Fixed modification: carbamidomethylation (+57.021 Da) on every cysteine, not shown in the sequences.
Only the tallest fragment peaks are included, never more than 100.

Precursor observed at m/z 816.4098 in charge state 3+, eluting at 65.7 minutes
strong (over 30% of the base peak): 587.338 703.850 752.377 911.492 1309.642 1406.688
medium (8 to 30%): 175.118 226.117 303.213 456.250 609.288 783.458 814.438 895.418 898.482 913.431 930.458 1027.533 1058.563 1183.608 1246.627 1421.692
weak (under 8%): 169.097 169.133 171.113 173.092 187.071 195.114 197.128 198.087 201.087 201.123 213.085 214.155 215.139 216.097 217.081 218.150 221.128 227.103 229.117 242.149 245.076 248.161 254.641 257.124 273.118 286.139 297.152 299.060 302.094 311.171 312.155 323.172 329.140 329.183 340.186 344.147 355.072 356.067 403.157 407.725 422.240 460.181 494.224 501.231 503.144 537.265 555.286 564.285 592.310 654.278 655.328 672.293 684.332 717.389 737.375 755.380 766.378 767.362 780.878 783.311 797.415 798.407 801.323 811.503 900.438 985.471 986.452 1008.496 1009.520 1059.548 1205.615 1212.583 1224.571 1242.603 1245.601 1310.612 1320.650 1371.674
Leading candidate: QLSQQQAEITDFFPPEVADKR (almost certain)
Mods: none
Chemical formula: C108H167N29O36
Monoisotopic mass: 2446.2129 Da
Precursor error: -2.2 ppm
Bonds covered: 12 of 20
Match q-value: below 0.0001
Organism: Sordaria macrospora
Observed mass: 2446.208 Da
Order taken from the database: Q1-L2, Q4-E8, E16-D19
Ions assigned:
175.118,y1
214.155,a2
242.149,b2
286.139,int VAD
303.213,y2
311.171,b3-H2O
312.155,b3-NH3
329.183,b3
407.725,y7++
456.250,y8++
609.288,int PPEVAD
717.389,y6
766.378,b7-H2O
767.362,b7-NH3
797.415,y7-NH3
814.438,y7
895.418,b8-H2O
911.492,y8
913.431,b8
1008.496,b9-H2O
1058.563,y9
1205.615,y10
1224.571,b11-H2O
1242.603,b11
1320.650,y11
1371.674,b12-H2O
1421.692,y12

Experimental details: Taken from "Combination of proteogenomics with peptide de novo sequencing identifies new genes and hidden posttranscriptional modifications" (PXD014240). Material from Sordaria macrospora was analysed. Conditions of this sample: strain: R19027 (wild type); genotype: wild type; genome: PRJNA391581; material: mycelium; time: 7 days; medium: BMM liquid medium; method: trypsin digestion, pH 8. The protease here was trypsin.